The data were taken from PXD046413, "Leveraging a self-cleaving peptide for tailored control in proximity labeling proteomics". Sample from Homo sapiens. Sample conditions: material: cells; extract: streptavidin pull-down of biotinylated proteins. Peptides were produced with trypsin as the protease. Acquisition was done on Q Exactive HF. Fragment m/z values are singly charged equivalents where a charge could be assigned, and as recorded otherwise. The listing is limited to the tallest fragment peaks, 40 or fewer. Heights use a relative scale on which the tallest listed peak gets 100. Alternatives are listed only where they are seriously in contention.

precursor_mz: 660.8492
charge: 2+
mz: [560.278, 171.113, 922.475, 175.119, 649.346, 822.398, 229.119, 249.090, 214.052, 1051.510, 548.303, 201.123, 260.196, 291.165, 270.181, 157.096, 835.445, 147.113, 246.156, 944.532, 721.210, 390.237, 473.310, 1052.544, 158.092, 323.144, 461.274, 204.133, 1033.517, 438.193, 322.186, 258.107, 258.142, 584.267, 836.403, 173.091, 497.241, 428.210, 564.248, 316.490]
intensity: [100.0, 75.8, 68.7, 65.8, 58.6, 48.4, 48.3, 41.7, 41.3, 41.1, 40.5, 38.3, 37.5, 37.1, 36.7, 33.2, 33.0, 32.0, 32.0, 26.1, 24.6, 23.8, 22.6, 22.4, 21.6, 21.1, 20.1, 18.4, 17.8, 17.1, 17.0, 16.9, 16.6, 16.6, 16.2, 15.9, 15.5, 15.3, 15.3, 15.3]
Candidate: GIVESSVTSAVSGK
Confidence: 0.90
Alternatives: none
Modified residues: none
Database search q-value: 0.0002
Precursor neutral mass: 1319.684 Da
Explained peaks: {"147.113": "y1", "171.113": "b2", "204.133": "y2", "258.142": "internal-SAV", "270.181": "b3", "291.165": "y3", "390.237": "y4", "461.274": "y5", "548.303": "y6", "649.346": "y7", "835.445": "y9", "922.475": "y10", "1033.517": "y11-H2O", "1051.510": "y11"}